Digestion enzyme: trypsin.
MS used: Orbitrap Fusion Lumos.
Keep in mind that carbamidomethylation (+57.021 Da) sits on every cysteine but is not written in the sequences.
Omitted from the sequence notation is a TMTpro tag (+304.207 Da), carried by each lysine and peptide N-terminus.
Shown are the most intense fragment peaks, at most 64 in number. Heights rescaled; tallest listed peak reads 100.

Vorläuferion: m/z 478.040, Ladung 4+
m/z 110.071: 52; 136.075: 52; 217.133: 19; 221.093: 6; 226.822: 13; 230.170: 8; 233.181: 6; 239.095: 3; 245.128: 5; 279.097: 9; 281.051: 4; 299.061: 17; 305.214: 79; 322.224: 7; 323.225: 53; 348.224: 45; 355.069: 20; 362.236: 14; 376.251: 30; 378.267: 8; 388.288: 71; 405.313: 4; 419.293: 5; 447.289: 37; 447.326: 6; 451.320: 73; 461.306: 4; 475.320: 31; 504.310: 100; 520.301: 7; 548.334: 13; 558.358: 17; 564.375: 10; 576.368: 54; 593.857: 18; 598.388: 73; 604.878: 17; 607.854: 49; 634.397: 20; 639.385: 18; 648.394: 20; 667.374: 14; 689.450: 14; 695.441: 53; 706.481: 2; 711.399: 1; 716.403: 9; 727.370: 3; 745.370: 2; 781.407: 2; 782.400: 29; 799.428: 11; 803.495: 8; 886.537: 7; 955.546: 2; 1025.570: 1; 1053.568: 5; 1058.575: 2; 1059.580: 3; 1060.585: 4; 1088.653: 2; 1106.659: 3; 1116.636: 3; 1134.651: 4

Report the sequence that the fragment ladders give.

The precursor ion (m/z 478.040, charge 4+) has a neutral mass of 1908.131 Da.

y ions, from the C-terminus, starting at water plus a proton (19.018):
y1 451.320: +432.302 = K(+304.21)
y2 598.388: +147.068 = F
y3 695.441: +97.053 = P
From the last y ion to the intact peptide (MH+): 1213.70 = a stretch that the mass alone does not identify

b series, reading in from the N-terminus, initial value a proton (1.007):
b1 376.251: +375.244 = A with the terminal +304.21
b2 447.289: +71.038 = A
b3 504.310: +57.021 = G
b4 667.374: +163.064 = Y
b5 782.400: +115.026 = D

The complement of y 695.441 lies 432.30 from b 782.400: K(+304.21)

It matches AAGYDKPFK, which is 1908.129 Da by calculation.

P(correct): 99%
Peak labels:
y1	451.320
y2	598.388
y3	695.441
y3^2	348.224
y4^2	564.375
b1	376.251
b2	447.289
b3	504.310
b4	667.374
b5	782.400
b6^2	607.854
a2	419.293
internal-PF-CO	217.133
internal-GY	221.093
internal-PF	245.128
internal-YD	279.097
internal-DK	548.334
internal-YDK	711.399
Y immonium	136.075
whole tag	305.214